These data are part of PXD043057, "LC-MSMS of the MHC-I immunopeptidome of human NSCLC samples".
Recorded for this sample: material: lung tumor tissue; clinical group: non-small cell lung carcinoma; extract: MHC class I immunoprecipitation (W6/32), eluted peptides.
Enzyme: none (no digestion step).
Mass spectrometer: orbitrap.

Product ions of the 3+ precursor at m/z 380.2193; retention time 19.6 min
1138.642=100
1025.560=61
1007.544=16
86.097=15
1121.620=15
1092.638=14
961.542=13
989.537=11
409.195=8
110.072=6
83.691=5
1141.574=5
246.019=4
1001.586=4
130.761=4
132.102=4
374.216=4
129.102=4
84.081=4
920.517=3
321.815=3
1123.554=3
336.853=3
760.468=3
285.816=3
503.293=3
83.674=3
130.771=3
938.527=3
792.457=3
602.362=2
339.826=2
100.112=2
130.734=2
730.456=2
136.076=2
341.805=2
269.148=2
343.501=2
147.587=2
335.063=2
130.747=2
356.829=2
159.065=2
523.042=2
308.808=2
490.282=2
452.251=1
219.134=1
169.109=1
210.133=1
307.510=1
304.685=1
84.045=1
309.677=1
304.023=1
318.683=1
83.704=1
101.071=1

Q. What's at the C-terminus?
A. L/I = leucine or isoleucine.

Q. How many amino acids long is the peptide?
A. 9 residues.

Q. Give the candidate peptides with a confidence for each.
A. HRDKVRQSL (secure, 99%)

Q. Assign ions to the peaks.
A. 132.102 -> y1; 219.134 -> y2; 503.293 -> y4; 602.362 -> y5; 730.456 -> y6; 1001.586 -> y8; 147.587 -> b2^2+; 409.195 -> b3; 269.148 -> b4^2+; 318.683 -> b5^2+; 792.457 -> b6; 920.517 -> b7; 1007.544 -> b8; 309.677 -> b5-H2O^2+; 452.251 -> b7-NH3^2+; 989.537 -> b8-H2O; 374.216 -> prec-H2O^3+; 1138.642 -> prec; 84.045 -> imm. Q-NH3; 84.081 -> imm. K-NH3; 86.097 -> imm. L/I; 101.071 -> imm. Q; 110.072 -> imm. H

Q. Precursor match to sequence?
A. Expected m/z 380.2195; deviation -0.5 ppm.

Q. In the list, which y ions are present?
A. y1, y2, y4, y5, y6 and y8.

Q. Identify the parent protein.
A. WD repeat-containing protein 46 (WDR46, O15213), residues 577 to 585.